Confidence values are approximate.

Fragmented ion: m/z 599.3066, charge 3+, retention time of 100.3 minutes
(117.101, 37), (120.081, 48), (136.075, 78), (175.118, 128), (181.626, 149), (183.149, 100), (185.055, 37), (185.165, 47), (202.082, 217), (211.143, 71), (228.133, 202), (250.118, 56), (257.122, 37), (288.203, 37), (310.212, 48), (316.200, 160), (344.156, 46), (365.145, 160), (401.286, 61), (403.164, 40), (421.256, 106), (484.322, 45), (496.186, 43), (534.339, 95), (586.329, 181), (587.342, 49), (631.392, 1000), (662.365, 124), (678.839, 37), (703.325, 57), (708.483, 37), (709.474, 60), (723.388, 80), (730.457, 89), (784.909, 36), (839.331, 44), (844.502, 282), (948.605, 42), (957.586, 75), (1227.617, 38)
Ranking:
* SNYMSAGQINVPIVFR [secure, 99%]
Mods: none | Error: -6.0 ppm | Explained intensity: 72% | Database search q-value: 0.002 | Observed mass: 1794.898 Da | Residues the ladder does not order: S1-N2, S5-Q8, V14-F15
Assigned peaks:
y_5: 631.392
y_7: 844.502
b_2: 202.082
int. IN: 228.133
y_5²⁺: 316.200
b_3: 365.145
y_1: 175.118
y_3: 421.256
int. PI-CO: 183.149
y_4: 534.339
y_6: 730.457
Y immonium: 136.075
y_8: 957.586
int. PI: 211.143
F immonium: 120.081
int. VPI: 310.212
int. SAGQ: 344.156
b_8: 839.331
b_4: 496.186
b_2-NH3: 185.055
int. AGQ: 257.122

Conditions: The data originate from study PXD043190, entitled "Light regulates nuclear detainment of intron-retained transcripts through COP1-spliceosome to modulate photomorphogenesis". This one is from Arabidopsis thaliana. The sample: genotype: DCS3 overexpression (HA tag); treatment: immunoprecipitation bait DCS3 (HA tag). The proteins were cleaved with trypsin. Precursors were fragmented using HCD; instrument: Orbitrap Fusion.